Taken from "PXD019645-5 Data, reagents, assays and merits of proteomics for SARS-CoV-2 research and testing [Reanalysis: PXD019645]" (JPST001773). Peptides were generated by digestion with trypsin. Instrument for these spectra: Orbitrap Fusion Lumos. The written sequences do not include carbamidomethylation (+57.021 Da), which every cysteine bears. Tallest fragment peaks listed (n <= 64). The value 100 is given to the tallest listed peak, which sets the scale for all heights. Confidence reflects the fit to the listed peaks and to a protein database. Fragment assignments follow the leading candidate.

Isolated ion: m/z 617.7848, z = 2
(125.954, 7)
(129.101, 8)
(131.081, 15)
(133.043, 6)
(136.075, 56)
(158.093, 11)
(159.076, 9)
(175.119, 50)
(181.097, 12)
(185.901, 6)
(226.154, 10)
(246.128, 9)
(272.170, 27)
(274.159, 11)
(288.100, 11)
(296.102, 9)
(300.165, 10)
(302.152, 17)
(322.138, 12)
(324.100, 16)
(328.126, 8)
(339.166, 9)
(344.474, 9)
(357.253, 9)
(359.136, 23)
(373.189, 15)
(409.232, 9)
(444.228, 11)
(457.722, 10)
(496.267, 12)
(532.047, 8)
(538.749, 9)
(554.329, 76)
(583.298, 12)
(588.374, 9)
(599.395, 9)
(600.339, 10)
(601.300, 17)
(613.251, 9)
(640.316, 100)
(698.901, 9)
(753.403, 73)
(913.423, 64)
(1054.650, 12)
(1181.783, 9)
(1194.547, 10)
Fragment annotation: a2+ at 131.081; imm(C(cam)) at 133.043; imm(Y) at 136.075; y1-NH3+ at 158.093; b2+ at 159.076; y1+ at 175.119; y2+ at 272.170; b3+ at 322.138; internal YC at 324.100; y3+ at 409.232; y4+ at 496.267; y9++ at 538.749; y5+ at 583.298; y6+ at 640.316; y7+ at 753.403; y8+ at 913.423
Peptide matches: {"SAYCLGSSHPR": "99%"}
Modified residues: only the fixed ones; Molecular formula: C51H79N17O17S; Share of listed intensity explained: 56%; Bonds covered: 9 of 10; Measured neutral mass: 1233.555 Da